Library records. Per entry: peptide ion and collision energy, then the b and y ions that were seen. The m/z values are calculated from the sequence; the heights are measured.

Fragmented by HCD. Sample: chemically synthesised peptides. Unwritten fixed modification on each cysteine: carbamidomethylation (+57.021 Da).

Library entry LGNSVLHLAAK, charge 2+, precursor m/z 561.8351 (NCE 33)
147.113 | 32.6 [y1]
171.113 | 28.5 [b2]
218.150 | 28.2 [y2]
285.156 | 21.2 [b3]
289.187 | 31.0 [y3]
326.711 | 3.3 [y6 2+]
372.188 | 16.4 [b4]
376.245 | 6.0 [y7 2+]
402.271 | 34.4 [y4]
419.761 | 13.7 [y8 2+]
471.256 | 6.3 [b5]
476.782 | 24.4 [y9 2+]
505.293 | 36.8 [y10 2+]
539.330 | 61.1 [y5]
652.414 | 100.0 [y6]
721.399 | 23.4 [b7]
751.482 | 44.9 [y7]
834.483 | 13.4 [b8]
838.515 | 54.5 [y8]
905.520 | 15.3 [b9]
952.557 | 24.8 [y9]
976.557 | 10.9 [b10]
1009.579 | 51.8 [y10]

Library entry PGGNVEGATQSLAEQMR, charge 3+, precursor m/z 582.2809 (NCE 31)
155.081 | 7.9 [b2]
175.119 | 24.8 [y1]
212.103 | 14.9 [b3]
282.134 | 0.4 [y4 2+]
317.652 | 1.8 [y5 2+]
326.146 | 10.9 [b4]
374.195 | 2.9 [y6 2+]
417.711 | 0.6 [y7 2+]
425.214 | 21.8 [b5]
434.218 | 19.6 [y3]
554.257 | 24.7 [b6]
563.261 | 41.3 [y4]
596.293 | 0.8 [y11 2+]
611.278 | 11.7 [b7]
634.298 | 100.0 [y5]
660.814 | 0.5 [y12 2+]
682.315 | 18.2 [b8]
710.348 | 0.2 [y13 2+]
747.382 | 28.6 [y6]
767.370 | 1.0 [y14 2+]
783.363 | 6.7 [b9]
834.414 | 50.4 [y7]
911.422 | 3.1 [b10]
962.472 | 14.9 [y8]
998.454 | 3.5 [b11]
1063.520 | 2.9 [y9]
1134.557 | 0.3 [y10]
1191.579 | 0.8 [y11]
1320.621 | 0.7 [y12]

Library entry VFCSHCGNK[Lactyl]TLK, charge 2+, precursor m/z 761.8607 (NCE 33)
147.113 | 100.0 [y1]
247.144 | 52.9 [b2]
260.197 | 49.5 [y2]
561.361 | 26.6 [y4]
732.425 | 92.7 [y6]